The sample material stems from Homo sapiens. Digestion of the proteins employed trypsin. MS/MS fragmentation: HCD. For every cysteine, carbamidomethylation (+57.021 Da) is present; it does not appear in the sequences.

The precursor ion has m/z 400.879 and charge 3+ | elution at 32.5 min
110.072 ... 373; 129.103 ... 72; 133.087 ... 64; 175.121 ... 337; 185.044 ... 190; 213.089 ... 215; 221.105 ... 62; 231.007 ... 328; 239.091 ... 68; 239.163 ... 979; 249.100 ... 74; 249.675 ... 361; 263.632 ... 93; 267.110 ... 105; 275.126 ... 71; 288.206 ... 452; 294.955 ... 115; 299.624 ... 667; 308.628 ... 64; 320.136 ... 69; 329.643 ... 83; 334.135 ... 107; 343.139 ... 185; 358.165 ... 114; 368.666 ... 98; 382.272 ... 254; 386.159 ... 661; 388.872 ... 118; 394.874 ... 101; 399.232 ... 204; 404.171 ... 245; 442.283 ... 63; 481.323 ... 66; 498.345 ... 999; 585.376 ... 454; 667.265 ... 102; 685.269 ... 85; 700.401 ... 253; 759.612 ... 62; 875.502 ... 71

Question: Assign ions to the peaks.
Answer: 498.35 is y4 | 299.62 is b5-H2O(2+) | 386.16 is b3-H2O | 585.38 is y5 | 288.21 is y2 | 110.07 is immonium H | 249.68 is y4(2+) | 175.12 is y1 | 700.40 is y6 | 404.17 is b3 | 213.09 is int(PD) | 399.23 is y7(2+) | 343.14 is b6-H2O(2+) | 267.11 is b2 | 394.87 is parent-H2O(3+) | 685.27 is b6-H2O | 249.10 is b2-H2O | 275.13 is int(HH) | 481.32 is y4-NH3 | 308.63 is b5(2+)

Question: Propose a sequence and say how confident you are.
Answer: EHHPDSPLLR (prob. 0.99)

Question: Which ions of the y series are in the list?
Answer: y1, y2, y4, y5, y6 and y7.